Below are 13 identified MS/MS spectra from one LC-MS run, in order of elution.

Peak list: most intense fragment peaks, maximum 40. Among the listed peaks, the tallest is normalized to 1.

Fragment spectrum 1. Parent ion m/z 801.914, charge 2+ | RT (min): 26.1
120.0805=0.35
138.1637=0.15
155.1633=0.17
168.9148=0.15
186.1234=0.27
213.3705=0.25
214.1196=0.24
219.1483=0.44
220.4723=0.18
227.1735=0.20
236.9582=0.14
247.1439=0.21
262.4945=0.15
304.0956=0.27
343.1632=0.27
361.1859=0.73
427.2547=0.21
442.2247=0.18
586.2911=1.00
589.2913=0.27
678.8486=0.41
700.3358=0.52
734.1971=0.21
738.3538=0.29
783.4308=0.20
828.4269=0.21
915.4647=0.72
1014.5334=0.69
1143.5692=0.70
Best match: FVNVEVSKNPGGGGGGK - very high
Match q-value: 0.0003
Peak assignments: 120.0805 is immonium F | 186.1234 is y2-H2O | 214.1196 is int(VN) | 219.1483 is a2 | 247.1439 is b2 | 343.1632 is int(NVE) | 361.1859 is b3 | 586.2911 is y8 | 589.2913 is b5 | 678.8486 is y15^2+ | 700.3358 is y9 | 828.4269 is y10 | 915.4647 is y11 | 1014.5334 is y12 | 1143.5692 is y13

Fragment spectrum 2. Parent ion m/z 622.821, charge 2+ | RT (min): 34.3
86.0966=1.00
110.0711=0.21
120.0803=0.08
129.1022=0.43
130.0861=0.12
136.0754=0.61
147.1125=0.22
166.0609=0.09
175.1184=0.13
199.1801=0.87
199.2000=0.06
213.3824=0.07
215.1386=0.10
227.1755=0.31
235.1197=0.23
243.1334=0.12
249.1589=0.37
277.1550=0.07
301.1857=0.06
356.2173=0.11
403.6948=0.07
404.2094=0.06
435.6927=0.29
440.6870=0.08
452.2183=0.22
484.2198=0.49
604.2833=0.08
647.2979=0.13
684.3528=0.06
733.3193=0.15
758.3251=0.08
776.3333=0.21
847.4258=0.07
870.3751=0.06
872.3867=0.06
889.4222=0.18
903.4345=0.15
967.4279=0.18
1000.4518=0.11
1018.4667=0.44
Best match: LIEIENEQEK - very high
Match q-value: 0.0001
Source protein: Peptide chain release factor 2 (prfB, A0ABU7IX66)
Peak assignments: 86.0966 is immonium L/I | 129.1022 is y1-H2O | 130.0861 is y1-NH3 | 147.1125 is y1 | 199.1801 is a2 | 215.1386 is int(IE-CO) | 227.1755 is b2 | 243.1334 is int(IE) | 356.2173 is b3 | 404.2094 is y3 | 647.2979 is y5 | 758.3251 is y6-H2O | 776.3333 is y6 | 889.4222 is y7 | 1000.4518 is y8-H2O | 1018.4667 is y8

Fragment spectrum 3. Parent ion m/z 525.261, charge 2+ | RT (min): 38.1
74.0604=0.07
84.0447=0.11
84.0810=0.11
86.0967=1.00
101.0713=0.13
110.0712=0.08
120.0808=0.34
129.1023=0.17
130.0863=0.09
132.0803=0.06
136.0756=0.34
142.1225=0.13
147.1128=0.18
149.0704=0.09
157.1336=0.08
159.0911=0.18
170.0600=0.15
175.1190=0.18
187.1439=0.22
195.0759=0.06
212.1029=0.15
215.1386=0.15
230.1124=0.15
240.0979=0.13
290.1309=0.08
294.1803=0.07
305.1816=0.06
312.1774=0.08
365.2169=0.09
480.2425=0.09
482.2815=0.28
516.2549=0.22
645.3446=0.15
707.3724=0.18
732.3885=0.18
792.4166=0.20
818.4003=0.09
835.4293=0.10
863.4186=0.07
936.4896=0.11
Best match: WMANELASK - very high
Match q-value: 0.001
Peak assignments: 84.0447 is immonium E-H2O | 84.0810 is immonium K-NH3 | 86.0967 is immonium L/I | 129.1023 is y1-H2O | 130.0863 is y1-NH3 | 147.1128 is y1 | 159.0911 is immonium W | 290.1309 is a2 | 305.1816 is y3 | 516.2549 is p-H2O^2+ | 732.3885 is y7 | 863.4186 is y8

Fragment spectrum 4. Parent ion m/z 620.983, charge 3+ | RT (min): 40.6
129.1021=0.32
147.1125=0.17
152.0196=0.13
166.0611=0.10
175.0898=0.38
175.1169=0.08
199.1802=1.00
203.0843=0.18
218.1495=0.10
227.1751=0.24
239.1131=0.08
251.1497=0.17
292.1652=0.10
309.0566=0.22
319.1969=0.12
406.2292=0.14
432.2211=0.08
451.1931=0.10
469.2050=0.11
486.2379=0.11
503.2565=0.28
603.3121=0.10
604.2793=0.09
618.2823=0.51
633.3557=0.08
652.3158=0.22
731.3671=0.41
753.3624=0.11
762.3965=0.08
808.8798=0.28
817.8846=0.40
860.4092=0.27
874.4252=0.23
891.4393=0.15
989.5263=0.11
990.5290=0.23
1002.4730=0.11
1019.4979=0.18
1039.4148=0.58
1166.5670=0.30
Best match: LLETTHFQEENLSTAK - very high
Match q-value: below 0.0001
Peak assignments: 129.1021 is y1-H2O | 147.1125 is y1 | 199.1802 is a2 | 218.1495 is y2 | 227.1751 is b2 | 239.1131 is int(TH) | 319.1969 is y3 | 406.2292 is y4 | 469.2050 is int(ETTH) | 633.3557 is y6 | 652.3158 is y11^2+ | 753.3624 is y13^2+ | 762.3965 is y7 | 808.8798 is y14-H2O^2+ | 817.8846 is y14^2+ | 874.4252 is y15^2+ | 891.4393 is y8 | 1002.4730 is y9-NH3 | 1019.4979 is y9 | 1166.5670 is y10

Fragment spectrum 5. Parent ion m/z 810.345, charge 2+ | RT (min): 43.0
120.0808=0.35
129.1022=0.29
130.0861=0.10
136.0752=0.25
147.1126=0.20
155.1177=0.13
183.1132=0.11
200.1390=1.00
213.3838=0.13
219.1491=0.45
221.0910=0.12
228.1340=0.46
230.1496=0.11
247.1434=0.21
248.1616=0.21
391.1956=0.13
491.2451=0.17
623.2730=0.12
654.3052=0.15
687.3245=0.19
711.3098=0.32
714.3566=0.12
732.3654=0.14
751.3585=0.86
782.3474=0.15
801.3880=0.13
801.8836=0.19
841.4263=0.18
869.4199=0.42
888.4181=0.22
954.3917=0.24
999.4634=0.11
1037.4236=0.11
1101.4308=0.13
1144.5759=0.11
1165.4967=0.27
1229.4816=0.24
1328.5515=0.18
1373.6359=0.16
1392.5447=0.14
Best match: NIYGAM[+15.9949]GDNENFMK - high
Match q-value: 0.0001
Peak assignments: 120.0808 is immonium F | 129.1022 is y1-H2O | 130.0861 is y1-NH3 | 136.0752 is immonium Y | 147.1126 is y1 | 200.1390 is a2 | 228.1340 is b2 | 391.1956 is b3 | 782.3474 is y6 | 954.3917 is y8 | 1101.4308 is y9 | 1165.4967 is y11-CH4SO | 1229.4816 is y11 | 1328.5515 is y12-CH4SO | 1392.5447 is y12

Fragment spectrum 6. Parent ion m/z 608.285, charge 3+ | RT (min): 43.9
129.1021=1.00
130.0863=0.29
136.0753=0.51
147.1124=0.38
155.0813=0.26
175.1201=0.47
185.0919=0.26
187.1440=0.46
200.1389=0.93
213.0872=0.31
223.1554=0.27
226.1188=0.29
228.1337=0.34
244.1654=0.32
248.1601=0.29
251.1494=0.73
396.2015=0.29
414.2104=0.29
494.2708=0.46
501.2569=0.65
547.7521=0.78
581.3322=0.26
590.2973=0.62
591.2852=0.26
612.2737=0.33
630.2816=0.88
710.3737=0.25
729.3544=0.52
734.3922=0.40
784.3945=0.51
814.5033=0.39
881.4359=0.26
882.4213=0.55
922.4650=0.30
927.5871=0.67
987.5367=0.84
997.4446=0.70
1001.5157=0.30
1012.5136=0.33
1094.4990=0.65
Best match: HLYSEVPDGDEGYLTK - high
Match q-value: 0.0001
Peak assignments: 129.1021 is y1-H2O | 130.0863 is y1-NH3 | 136.0753 is immonium Y | 147.1124 is y1 | 185.0919 is int(PD-CO) | 213.0872 is int(PD) | 223.1554 is a2 | 248.1601 is y2 | 251.1494 is b2 | 396.2015 is b3-H2O | 414.2104 is b3 | 547.7521 is y10^2+ | 581.3322 is y5 | 612.2737 is b5-H2O | 630.2816 is b5 | 710.3737 is y6 | 729.3544 is b6 | 882.4213 is y8 | 997.4446 is y9 | 1094.4990 is y10

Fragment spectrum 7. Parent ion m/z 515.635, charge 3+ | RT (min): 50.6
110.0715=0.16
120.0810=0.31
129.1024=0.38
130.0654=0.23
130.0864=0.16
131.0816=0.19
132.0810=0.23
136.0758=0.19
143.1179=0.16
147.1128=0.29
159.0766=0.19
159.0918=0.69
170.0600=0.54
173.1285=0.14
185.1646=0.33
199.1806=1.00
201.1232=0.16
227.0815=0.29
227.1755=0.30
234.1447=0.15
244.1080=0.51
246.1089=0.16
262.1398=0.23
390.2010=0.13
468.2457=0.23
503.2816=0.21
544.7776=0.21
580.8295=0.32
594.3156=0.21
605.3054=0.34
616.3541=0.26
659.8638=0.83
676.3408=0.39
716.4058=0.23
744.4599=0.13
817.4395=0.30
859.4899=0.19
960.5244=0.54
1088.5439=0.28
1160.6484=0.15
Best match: ILSASLTDKILQDK - very high
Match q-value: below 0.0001
Peak assignments: 129.1024 is y1-H2O | 130.0864 is y1-NH3 | 131.0816 is int(SA-CO) | 147.1128 is y1 | 159.0766 is int(SA) | 173.1285 is int(LS-CO) | 199.1806 is a2 | 201.1232 is int(LS) | 227.1755 is b2 | 246.1089 is int(SAS) | 262.1398 is y2 | 390.2010 is y3 | 503.2816 is y4 | 580.8295 is y10^2+ | 659.8638 is y12^2+ | 716.4058 is y13^2+ | 744.4599 is y6 | 859.4899 is y7 | 1160.6484 is y10
Likely interfering peptide: WGIVGAGNIAHSFSK [z=3] - 234.1447 is y2 | 244.1080 is b2 | 468.2457 is y4 | 605.3054 is y5 | 676.3408 is y6 | 1088.5439 is y11

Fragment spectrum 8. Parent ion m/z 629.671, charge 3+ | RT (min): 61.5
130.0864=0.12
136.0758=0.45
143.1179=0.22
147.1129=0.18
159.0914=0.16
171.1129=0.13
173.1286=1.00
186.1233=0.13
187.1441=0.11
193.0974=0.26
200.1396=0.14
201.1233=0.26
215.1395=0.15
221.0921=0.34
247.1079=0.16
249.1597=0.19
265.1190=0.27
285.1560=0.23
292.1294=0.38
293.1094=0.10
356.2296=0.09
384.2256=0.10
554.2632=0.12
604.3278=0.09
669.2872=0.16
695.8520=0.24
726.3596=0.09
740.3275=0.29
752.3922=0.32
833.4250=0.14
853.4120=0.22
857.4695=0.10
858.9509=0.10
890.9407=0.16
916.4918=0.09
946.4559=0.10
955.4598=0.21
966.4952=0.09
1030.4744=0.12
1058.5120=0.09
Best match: GLNVIGVSLDRTEEAWK - high
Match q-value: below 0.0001
Peak assignments: 130.0864 is y1-NH3 | 143.1179 is a2 | 147.1129 is y1 | 159.0914 is immonium W | 171.1129 is b2 | 285.1560 is b3 | 356.2296 is a4 | 384.2256 is b4 | 695.8520 is y12^2+ | 752.3922 is y13^2+ | 858.9509 is y15^2+

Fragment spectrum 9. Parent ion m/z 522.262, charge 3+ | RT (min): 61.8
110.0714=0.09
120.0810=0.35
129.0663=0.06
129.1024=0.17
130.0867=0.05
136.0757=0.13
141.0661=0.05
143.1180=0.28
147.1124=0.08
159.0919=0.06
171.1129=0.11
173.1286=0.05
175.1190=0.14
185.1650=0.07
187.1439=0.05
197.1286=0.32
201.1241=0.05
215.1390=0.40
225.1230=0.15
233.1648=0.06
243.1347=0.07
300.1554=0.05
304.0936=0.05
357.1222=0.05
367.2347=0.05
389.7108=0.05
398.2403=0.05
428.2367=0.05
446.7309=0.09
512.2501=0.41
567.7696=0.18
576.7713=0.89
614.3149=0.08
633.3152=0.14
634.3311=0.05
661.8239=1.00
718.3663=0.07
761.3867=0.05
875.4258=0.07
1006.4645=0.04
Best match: ELGLEMNFWNRR - very high
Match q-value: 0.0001
Peak assignments: 120.0810 is immonium F | 143.1180 is int(LG-CO) | 159.0919 is immonium W | 171.1129 is int(LG) | 175.1190 is y1 | 215.1390 is a2 | 225.1230 is b2-H2O | 243.1347 is b2 | 300.1554 is b3 | 389.7108 is y5^2+ | 428.2367 is y3-NH3 | 446.7309 is y6^2+ | 512.2501 is y7^2+ | 567.7696 is y8-H2O^2+ | 576.7713 is y8^2+ | 614.3149 is y4-NH3 | 633.3152 is y9^2+ | 661.8239 is y10^2+ | 718.3663 is y11^2+ | 761.3867 is y5-NH3 | 875.4258 is y6-NH3 | 1006.4645 is y7-NH3

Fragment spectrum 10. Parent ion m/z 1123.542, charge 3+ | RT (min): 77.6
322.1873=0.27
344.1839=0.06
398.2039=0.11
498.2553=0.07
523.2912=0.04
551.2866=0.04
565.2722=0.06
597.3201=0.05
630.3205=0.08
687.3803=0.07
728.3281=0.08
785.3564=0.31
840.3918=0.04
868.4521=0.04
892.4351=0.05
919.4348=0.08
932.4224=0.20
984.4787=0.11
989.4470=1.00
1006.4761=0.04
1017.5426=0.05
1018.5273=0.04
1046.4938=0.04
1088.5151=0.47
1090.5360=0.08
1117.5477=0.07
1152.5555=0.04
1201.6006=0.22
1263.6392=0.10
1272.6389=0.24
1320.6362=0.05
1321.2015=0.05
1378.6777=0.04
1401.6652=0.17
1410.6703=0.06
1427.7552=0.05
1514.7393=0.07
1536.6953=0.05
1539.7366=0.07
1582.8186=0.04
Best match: TIEATVNYNKEFENSNLEALVGFGYQDFR - very high
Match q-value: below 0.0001
Peak assignments: 322.1873 is y2 | 344.1839 is b3 | 498.2553 is b5-H2O | 565.2722 is y4 | 597.3201 is b6-H2O | 728.3281 is y5 | 785.3564 is y6 | 892.4351 is b8 | 932.4224 is y7 | 984.4787 is b17^2+ | 989.4470 is y8 | 1006.4761 is b9 | 1088.5151 is y9 | 1117.5477 is p-H2O^3+ | 1201.6006 is y10 | 1263.6392 is b11 | 1272.6389 is y11 | 1320.6362 is y22^2+ | 1401.6652 is y12 | 1410.6703 is b12 | 1514.7393 is y13 | 1539.7366 is b13

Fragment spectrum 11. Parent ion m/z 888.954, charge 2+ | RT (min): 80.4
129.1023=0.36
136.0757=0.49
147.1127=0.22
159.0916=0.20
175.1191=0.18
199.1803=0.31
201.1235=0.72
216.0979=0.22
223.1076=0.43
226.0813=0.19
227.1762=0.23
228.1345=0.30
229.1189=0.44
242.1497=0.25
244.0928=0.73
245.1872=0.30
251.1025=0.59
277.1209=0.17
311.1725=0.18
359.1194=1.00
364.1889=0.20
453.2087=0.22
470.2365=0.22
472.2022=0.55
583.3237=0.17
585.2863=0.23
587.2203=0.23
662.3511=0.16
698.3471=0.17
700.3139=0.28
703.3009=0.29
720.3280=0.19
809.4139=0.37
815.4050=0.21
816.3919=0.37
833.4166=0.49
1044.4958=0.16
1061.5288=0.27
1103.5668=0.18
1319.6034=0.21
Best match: SYIQNNILDINEDLL - high
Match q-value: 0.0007
Peak assignments: 136.0757 is immonium Y | 223.1076 is a2 | 227.1762 is y2-H2O | 245.1872 is y2 | 251.1025 is b2 | 359.1194 is int(NED) | 364.1889 is b3 | 470.2365 is int(IQNN) | 472.2022 is int(DINE) | 585.2863 is y5-H2O | 703.3009 is b6-NH3 | 720.3280 is b6 | 815.4050 is b7-H2O | 816.3919 is b7-NH3 | 833.4166 is b7 | 1044.4958 is b9-NH3 | 1061.5288 is b9

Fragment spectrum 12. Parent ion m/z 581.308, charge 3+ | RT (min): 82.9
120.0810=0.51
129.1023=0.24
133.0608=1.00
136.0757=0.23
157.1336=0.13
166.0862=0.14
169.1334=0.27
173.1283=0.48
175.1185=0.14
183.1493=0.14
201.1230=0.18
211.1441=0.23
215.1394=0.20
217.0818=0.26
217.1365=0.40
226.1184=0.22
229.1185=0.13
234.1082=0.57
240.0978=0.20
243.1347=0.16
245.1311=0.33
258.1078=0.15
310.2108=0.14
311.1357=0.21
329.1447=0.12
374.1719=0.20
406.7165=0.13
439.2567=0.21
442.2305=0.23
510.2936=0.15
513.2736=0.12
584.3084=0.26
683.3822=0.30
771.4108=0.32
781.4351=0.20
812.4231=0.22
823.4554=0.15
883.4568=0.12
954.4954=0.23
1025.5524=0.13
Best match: IMEPLVEAAIEQALTN - very high
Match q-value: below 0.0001
Peak assignments: 133.0608 is y1 | 217.0818 is y2-NH3 | 217.1365 is a2 | 234.1082 is y2 | 245.1311 is b2 | 310.2108 is int(PLV) | 311.1357 is int(EQA-H2O) | 329.1447 is int(EQA) | 374.1719 is b3 | 439.2567 is int(EPLV) | 442.2305 is int(AIEQ) | 510.2936 is int(PLVEA) | 584.3084 is b5 | 683.3822 is b6 | 812.4231 is b7 | 883.4568 is b8 | 954.4954 is b9

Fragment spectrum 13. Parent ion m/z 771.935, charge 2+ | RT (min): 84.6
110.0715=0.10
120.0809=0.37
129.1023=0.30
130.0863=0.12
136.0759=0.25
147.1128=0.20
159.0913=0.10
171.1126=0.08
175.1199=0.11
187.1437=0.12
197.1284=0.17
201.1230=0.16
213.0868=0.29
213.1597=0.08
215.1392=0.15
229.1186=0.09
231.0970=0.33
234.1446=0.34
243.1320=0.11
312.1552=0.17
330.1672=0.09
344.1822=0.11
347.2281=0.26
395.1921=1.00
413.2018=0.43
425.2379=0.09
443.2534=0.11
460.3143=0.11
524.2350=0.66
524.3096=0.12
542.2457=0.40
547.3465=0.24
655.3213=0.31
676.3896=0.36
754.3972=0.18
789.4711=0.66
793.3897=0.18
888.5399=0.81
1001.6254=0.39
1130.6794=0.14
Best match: [-17.0265]-QSLTEIVIESIISK - very high
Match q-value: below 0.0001
Source protein: Large ribosomal subunit protein bL21 (rplU, A0ABY0UZA4)
Peak assignments: 129.1023 is y1-H2O | 130.0863 is y1-NH3 | 147.1128 is y1 | 187.1437 is int(LT-CO) | 197.1284 is int(LT-H2O) | 201.1230 is int(SL) | 213.0868 is int(TE-H2O) | 213.1597 is int(IV) | 215.1392 is int(LT) | 231.0970 is int(TE) | 234.1446 is y2 | 243.1320 is int(EI) | 312.1552 is b3 | 330.1672 is int(IES) | 344.1822 is int(LTE) | 347.2281 is y3 | 395.1921 is b4-H2O | 413.2018 is b4 | 443.2534 is int(TEIV) | 460.3143 is y4 | 524.2350 is b5-H2O | 542.2457 is b5 | 547.3465 is y5 | 676.3896 is y6 | 754.3972 is b7 | 789.4711 is y7 | 888.5399 is y8 | 1001.6254 is y9

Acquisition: Source species: Maribacter sp. MAR_2009_72. Cells pelleted, bead-beating lysis, short SDS-PAGE run, in-gel trypsin digestion, C18 desalting; EASY-nLC 1200 with self-packed C18 column, 85 min gradient, Q Exactive HF data-dependent top 15 acquisition, label-free quantification. Cleavage enzyme: trypsin. Instrument: Q Exactive HF, HCD.